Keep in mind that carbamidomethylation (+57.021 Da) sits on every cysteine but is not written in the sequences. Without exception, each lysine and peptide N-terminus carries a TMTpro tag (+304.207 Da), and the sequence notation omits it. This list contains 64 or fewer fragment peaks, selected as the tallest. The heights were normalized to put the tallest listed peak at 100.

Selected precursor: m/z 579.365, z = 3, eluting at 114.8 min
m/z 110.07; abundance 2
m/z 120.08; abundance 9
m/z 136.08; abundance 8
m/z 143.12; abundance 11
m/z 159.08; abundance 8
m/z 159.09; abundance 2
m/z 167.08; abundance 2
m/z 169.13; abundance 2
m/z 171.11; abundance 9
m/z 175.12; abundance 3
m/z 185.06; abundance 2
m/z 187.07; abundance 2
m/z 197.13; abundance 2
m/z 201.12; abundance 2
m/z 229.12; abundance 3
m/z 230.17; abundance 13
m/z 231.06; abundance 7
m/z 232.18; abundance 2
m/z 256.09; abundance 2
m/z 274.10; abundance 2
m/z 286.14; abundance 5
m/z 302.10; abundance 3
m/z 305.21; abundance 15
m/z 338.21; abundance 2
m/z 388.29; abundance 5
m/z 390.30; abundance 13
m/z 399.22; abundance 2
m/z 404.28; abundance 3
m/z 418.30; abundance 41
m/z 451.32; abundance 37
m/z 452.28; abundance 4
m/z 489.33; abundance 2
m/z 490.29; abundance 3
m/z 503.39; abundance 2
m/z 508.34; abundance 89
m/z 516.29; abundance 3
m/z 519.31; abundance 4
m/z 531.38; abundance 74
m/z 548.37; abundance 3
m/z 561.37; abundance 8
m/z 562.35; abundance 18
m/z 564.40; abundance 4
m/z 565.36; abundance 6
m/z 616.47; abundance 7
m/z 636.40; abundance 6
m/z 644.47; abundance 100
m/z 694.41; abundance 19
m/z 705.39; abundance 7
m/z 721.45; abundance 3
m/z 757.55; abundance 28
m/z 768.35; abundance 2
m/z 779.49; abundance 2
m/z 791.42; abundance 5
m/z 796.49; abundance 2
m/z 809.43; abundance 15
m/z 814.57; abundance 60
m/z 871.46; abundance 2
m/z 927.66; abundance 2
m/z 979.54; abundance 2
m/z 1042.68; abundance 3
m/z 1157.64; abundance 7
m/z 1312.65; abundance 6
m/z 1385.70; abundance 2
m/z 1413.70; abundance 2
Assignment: ILLLGLDN[Deamidated]AGK
ID confidence: good, 90%
Alternative assignments: ILILGLDN[Deamidated]AGK (speculative, 10%)
Leucine and isoleucine cannot be told apart here.
Formula: C67[13C]14H140N14[15N]4O22 | Intensity explained: 82% | Cleavages seen: 9 of 10 | Residues the ladder does not order: N8-A9
Labelled peaks, assuming the first:
m/z 110.07; abundance 2; assignment none
m/z 120.08; abundance 9; assignment none
m/z 136.08; abundance 8; assignment none
m/z 143.12; abundance 11; assignment LG-28 internal
m/z 159.08; abundance 8; assignment N[Deamidated]A-28 internal
m/z 159.09; abundance 2; assignment none
m/z 167.08; abundance 2; assignment none
m/z 169.13; abundance 2; assignment none
m/z 171.11; abundance 9; assignment LG internal
m/z 175.12; abundance 3; assignment none
m/z 185.06; abundance 2; assignment none
m/z 187.07; abundance 2; assignment N[Deamidated]A internal
m/z 197.13; abundance 2; assignment none
m/z 201.12; abundance 2; assignment LD-28 internal
m/z 229.12; abundance 3; assignment LD internal
m/z 230.17; abundance 13; assignment none
m/z 231.06; abundance 7; assignment DN[Deamidated] internal
m/z 232.18; abundance 2; assignment none
m/z 256.09; abundance 2; assignment none
m/z 274.10; abundance 2; assignment none
m/z 286.14; abundance 5; assignment GLD internal
m/z 302.10; abundance 3; assignment DN[Deamidated]A internal
m/z 305.21; abundance 15; assignment cleaved tag
m/z 338.21; abundance 2; assignment none
m/z 388.29; abundance 5; assignment none
m/z 390.30; abundance 13; assignment a1
m/z 399.22; abundance 2; assignment LGLD internal
m/z 404.28; abundance 3; assignment none
m/z 418.30; abundance 41; assignment b1
m/z 451.32; abundance 37; assignment y1
m/z 452.28; abundance 4; assignment none
m/z 489.33; abundance 2; assignment none
m/z 490.29; abundance 3; assignment none
m/z 503.39; abundance 2; assignment a2
m/z 508.34; abundance 89; assignment y2
m/z 516.29; abundance 3; assignment none
m/z 519.31; abundance 4; assignment none
m/z 531.38; abundance 74; assignment b2
m/z 548.37; abundance 3; assignment none
m/z 561.37; abundance 8; assignment y3-18
m/z 562.35; abundance 18; assignment y3-17
m/z 564.40; abundance 4; assignment none
m/z 565.36; abundance 6; assignment none
m/z 616.47; abundance 7; assignment a3
m/z 636.40; abundance 6; assignment none
m/z 644.47; abundance 100; assignment b3
m/z 694.41; abundance 19; assignment y4
m/z 705.39; abundance 7; assignment none
m/z 721.45; abundance 3; assignment none
m/z 757.55; abundance 28; assignment b4
m/z 768.35; abundance 2; assignment none
m/z 779.49; abundance 2; assignment none
m/z 791.42; abundance 5; assignment y5-18
m/z 796.49; abundance 2; assignment none
m/z 809.43; abundance 15; assignment y5
m/z 814.57; abundance 60; assignment b5
m/z 871.46; abundance 2; assignment none
m/z 927.66; abundance 2; assignment b6
m/z 979.54; abundance 2; assignment y7
m/z 1042.68; abundance 3; assignment b7
m/z 1157.64; abundance 7; assignment none
m/z 1312.65; abundance 6; assignment none
m/z 1385.70; abundance 2; assignment none
m/z 1413.70; abundance 2; assignment none

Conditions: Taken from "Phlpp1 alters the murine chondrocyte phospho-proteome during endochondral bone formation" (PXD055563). The material is from Mus musculus. Sample details: material: chondrocytes; extract: total protein (unenriched); fraction: 08. The proteins were cleaved with trypsin. Analysis was carried out on Orbitrap Fusion Lumos.